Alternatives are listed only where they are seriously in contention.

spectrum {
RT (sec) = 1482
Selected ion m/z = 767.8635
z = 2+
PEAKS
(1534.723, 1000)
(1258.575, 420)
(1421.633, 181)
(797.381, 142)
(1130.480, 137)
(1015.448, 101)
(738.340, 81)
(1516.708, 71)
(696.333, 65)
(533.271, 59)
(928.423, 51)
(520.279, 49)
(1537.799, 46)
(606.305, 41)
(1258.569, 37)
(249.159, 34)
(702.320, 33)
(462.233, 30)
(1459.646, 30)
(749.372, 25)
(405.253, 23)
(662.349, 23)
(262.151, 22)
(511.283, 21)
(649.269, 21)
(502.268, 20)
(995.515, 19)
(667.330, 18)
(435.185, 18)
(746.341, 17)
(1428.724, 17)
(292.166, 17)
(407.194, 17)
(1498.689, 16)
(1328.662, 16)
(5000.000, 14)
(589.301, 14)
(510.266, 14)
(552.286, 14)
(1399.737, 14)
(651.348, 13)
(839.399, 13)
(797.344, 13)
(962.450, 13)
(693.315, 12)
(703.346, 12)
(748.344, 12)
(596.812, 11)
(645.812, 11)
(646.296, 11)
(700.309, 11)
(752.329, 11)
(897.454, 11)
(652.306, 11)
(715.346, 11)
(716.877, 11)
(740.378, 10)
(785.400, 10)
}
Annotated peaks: 1534.723 [precursor] | 1258.575 [y11] | 1421.633 [y12] | 797.381 [y7] | 1130.480 [y10] | 1015.448 [y9] | 696.333 [y6] | 533.271 [y5] | 928.423 [y8] | 520.279 [b4] | 249.159 [a2] | 702.320 [y12-H2O(2+)] | 462.233 [y4] | 405.253 [b3] | 262.151 [y2] | 502.268 [b4-H2O] | 435.185 [internal-YAAE] | 292.166 [internal-YK] | 407.194 [internal-YKD] | 589.301 [b5-H2O] | 839.399 [b7]
Best match: LYKDSMTYAAESR
ID confidence: 0.99
Lower-ranked matches: none
Mods: none
Elemental formula: C66H103N17O23S
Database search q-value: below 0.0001
Residues the ladder does not order: A10-E11, S12-R13

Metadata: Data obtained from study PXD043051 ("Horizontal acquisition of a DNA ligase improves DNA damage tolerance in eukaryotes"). The specimen is from Adineta vaga. Sample conditions: material: whole animal soluble protein extract. Proteins were proteolysed with trypsin. For these measurements the instrument was timsTOF Pro.